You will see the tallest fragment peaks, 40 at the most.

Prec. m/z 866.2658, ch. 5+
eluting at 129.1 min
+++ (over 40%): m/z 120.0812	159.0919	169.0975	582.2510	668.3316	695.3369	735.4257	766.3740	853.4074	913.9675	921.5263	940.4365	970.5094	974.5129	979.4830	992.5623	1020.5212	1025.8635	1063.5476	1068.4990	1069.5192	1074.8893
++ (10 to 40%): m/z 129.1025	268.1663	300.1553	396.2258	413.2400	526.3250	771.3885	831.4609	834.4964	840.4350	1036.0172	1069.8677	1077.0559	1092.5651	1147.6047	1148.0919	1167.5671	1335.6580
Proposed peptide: [Carbamyl]-LLSHC[Carbamidomethyl]LLVTLASHHPADFTPAVHASLDKFLASVSTVLTSK
Estimated confidence: 20%
Other contenders: LLSHC[Carbamidomethyl]LLVTLASHHPADFTPAVHASLDK[Carbamyl]FLASVSTVLTSK (5%); LLSHC[Carbamidomethyl]LLVTLASHHPADFTPAVHASLDK[Carbamyl]FIASVSTVLTSK (5%)
Peak identities for the leading candidate: 735.4257 -> y7, 834.4964 -> y8 +V, 921.5263 -> y9 +S, 992.5623 -> y10 +A, 1025.8635 -> b28+++, 1074.8893 -> b29+++ +F, 129.1025 -> a1, 268.1663 -> PAV internal, 120.0812 -> F immonium

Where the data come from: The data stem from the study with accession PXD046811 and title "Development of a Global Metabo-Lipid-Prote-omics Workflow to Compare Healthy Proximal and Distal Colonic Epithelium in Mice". Organism: Mus musculus. Recorded for this sample: genotype: wild type; health: healthy. Protease: trypsin. Acquisition: HCD on Q Exactive HF-X.